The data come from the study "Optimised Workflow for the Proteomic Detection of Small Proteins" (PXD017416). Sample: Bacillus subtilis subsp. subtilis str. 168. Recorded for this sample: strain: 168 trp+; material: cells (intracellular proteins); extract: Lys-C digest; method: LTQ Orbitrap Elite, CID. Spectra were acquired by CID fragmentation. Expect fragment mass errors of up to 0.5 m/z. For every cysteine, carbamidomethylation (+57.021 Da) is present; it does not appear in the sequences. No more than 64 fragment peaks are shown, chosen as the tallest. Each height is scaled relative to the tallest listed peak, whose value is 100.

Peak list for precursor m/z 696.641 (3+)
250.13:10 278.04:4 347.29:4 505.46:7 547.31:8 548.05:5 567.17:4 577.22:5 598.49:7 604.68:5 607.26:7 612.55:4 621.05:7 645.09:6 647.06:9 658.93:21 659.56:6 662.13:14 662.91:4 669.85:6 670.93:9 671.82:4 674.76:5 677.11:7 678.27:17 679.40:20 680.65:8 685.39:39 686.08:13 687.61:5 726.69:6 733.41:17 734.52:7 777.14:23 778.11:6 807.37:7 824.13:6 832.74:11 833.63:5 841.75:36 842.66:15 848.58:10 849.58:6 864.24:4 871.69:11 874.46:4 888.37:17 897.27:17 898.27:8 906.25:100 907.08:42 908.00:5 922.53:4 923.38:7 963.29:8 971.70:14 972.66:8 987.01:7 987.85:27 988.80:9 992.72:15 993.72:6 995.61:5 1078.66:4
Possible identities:
  NYEETYRHFDWAEAEK | 99%
Modifications: none | Chemical formula: C94H126N24O31 | Share of listed intensity explained: 43% | Backbone bonds with an ion: 10 of 15 | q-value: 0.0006 | Species: Bacillus subtilis | Neutral mass: 2086.901 Da
Assignments:
* 906.25 = y14++
* 841.75 = y13++
* 987.85 = y15++
* 777.14 = y12++
* 658.93 = y15+++
* 733.41 = y6+
* 678.27 = b10++
* 971.70 = b15++
* 871.69 = b13++
* 848.58 = y7+
* 250.13 = a2+
* 734.52 = y6+ 13C
* 849.58 = y7+ 13C
* 645.09 = y10++
* 995.61 = y8+
* 278.04 = b2+
* 347.29 = y3+